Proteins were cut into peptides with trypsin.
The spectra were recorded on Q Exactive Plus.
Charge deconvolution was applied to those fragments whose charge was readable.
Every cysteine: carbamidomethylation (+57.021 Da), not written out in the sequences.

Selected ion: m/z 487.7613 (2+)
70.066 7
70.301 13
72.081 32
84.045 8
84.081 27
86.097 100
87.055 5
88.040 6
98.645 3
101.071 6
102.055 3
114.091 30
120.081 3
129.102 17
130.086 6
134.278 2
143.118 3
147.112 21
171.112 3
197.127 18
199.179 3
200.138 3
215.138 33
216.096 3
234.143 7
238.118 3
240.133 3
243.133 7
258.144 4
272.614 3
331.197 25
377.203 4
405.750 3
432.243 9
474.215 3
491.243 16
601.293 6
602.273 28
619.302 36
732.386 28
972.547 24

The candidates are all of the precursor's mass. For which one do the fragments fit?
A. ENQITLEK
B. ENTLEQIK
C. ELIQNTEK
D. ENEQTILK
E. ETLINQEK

C fits best.

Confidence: confident
Interpreted peaks: 147.112 (y1); 377.203 (y3); 491.243 (y4); 619.302 (y5); 732.386 (y6); 243.133 (b2); 129.102 (y1-H2O); 130.086 (y1-NH3); 258.144 (y2-H2O); 474.215 (y4-NH3); 601.293 (y5-H2O); 602.273 (y5-NH3); 102.055 (a1); 215.138 (a2); 216.096 (internal-NT); 84.045 (immonium E-H2O); 84.081 (immonium K-NH3); 86.097 (immonium L/I); 87.055 (immonium N); 101.071 (immonium Q)